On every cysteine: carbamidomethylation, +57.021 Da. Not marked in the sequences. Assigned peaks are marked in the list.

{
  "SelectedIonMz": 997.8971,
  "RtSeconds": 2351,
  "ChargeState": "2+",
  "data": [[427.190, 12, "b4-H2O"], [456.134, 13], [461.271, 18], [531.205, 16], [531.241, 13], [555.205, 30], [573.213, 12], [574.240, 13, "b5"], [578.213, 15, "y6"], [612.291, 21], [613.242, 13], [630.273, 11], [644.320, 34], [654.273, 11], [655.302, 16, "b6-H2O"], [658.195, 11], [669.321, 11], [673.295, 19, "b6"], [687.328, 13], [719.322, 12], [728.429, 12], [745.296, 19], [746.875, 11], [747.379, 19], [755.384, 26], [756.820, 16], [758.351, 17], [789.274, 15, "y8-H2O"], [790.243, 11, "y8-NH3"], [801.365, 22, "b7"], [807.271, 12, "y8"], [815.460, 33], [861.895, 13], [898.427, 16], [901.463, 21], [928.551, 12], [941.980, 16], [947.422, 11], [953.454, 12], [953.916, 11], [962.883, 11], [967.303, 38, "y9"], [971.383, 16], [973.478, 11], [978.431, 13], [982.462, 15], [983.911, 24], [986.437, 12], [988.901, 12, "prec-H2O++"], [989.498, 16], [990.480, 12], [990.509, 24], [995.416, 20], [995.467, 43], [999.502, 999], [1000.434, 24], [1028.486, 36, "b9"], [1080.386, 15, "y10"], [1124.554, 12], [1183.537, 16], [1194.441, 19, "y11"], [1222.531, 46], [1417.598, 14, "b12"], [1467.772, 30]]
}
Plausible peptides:
1. LDESEVQNLCNDGDNGSE 90%
Modifications: only the fixed ones | Error: -0.5 ppm | Bond coverage: 7 of 17 | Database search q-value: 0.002 | Taxon: Arabidopsis thaliana | Observed mass: 1993.780 Da | Termini: one end was not made by the enzyme | Order not fixed by the main ion series: L1-E5, N11-D12, G13-E18

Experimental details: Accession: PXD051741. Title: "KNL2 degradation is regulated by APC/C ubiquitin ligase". The sample was sourced from Arabidopsis thaliana. Sample details: extract: IgG bead affinity purification, in-gel tryptic digest. Protein digestion was performed with trypsin. Instrument = maXis.